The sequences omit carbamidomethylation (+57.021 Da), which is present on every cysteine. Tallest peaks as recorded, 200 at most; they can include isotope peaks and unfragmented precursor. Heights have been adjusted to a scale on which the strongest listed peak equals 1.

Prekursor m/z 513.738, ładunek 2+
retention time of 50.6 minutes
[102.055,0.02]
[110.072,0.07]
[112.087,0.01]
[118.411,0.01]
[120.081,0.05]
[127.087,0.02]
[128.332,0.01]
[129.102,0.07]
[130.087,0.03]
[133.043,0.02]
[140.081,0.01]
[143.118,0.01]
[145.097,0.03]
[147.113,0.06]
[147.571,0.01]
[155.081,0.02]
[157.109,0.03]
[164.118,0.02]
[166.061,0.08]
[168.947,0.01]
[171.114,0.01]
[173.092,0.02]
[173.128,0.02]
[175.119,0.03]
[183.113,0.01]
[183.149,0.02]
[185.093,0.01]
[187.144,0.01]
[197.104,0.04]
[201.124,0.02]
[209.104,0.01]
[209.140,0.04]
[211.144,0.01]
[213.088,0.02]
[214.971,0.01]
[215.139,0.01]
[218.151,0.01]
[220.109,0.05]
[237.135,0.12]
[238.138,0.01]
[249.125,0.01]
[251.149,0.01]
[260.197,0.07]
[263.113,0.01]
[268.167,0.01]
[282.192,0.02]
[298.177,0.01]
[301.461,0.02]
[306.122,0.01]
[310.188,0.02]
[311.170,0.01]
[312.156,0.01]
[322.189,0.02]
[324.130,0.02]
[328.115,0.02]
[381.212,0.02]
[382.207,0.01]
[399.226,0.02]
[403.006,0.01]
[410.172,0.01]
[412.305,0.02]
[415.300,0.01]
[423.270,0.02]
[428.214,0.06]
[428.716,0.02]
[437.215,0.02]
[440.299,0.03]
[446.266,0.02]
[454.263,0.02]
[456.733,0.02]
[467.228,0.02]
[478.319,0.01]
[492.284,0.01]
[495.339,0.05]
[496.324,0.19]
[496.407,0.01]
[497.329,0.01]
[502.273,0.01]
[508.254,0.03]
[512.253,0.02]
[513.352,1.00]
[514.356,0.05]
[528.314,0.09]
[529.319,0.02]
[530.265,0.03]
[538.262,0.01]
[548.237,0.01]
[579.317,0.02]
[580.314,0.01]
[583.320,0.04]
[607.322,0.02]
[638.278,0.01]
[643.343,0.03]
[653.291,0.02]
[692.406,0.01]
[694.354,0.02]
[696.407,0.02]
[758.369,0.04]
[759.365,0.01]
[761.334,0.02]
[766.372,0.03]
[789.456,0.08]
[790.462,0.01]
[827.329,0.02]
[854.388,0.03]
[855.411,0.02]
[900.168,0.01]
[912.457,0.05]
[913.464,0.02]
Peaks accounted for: 175.119: y1+, 322.189: y2+, 508.254: y4+, 607.322: y5+, 694.354: y6+, 854.388: y7+, 173.092: b2+, 157.109: y1-H2O+, 155.081: b2-H2O+, 145.097: a2+, 102.055: immonium E, 112.087: immonium R-NH3, 120.081: immonium F, 133.043: immonium C(cam)
ID: TACSVGEFR, 90%
Formula: C42H67N13O15S
Calculated mass: 1025.4600 Da
Share of listed intensity explained: 9%
Measured neutral mass: 1025.461 Da
Order taken from the database: T1-A2, G6-E7
Further peaks fit a co-eluting peptide: VHPISTMIK [z=2] - 147.113: y1+, 237.135: b2+, 260.197: y2+, 492.284: y4+, 579.317: y5+, 692.406: y6+, 789.456: y7+

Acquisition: The sample was sourced from Sus scrofa domesticus. Digested with trypsin. Data were collected with HCD fragmentation on Q Exactive HF.